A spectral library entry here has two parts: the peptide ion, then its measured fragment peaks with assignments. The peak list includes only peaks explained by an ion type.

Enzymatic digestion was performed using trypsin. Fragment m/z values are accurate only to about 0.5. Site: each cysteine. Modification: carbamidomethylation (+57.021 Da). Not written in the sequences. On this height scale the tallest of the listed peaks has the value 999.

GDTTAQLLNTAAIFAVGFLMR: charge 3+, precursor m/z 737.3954
623.38 = 999 [y5]
566.36 = 460 [y4]
953.26 = 400 [b19^2]
793.49 = 258 [y7]
823.14 = 227 [b17^2]
940.61 = 195 [y8]
624.41 = 183 [y5 iso1]
744.90 = 183 [b15^2]
896.42 = 149 [b9-H2O or b18^2]
700.58 = 143 [b14-H2O^2]
687.44 = 140 [b7]
709.53 = 139 [b14^2]
883.21 = 128 [y16^2]
306.24 = 123 [y2]
1018.79 = 105 [b20^2]
800.49 = 102 [b8]
419.19 = 82 [y3]
785.68 = 80 [b16-H2O^2]
1270.82 = 78 [b13]
574.33 = 62 [b6]
1271.82 = 53 [b13 iso1]
How sure: 99%

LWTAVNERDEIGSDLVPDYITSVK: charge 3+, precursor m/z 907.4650
922.51 = 999 [y8]
794.06 = 695 [b14^2]
923.49 = 262 [y8 iso1]
785.02 = 258 [b14-H2O^2]
850.60 = 247 [b15^2]
841.64 = 240 [b15-H2O^2]
1021.61 = 217 [y9]
1211.40 = 160 [y22^2]
1327.78 = 121 [b11]
1022.55 = 73 [y9 iso1]
825.59 = 69 [y7]
1134.75 = 68 [y10]
1075.60 = 66 [y19^2]
710.48 = 64 [y6]
1135.86 = 48 [y10 iso1]
1393.85 = 44 [y13]
1214.67 = 37 [b10]
1249.79 = 30 [y11]
1310.75 = 30 [b11-NH3]
How sure: 99%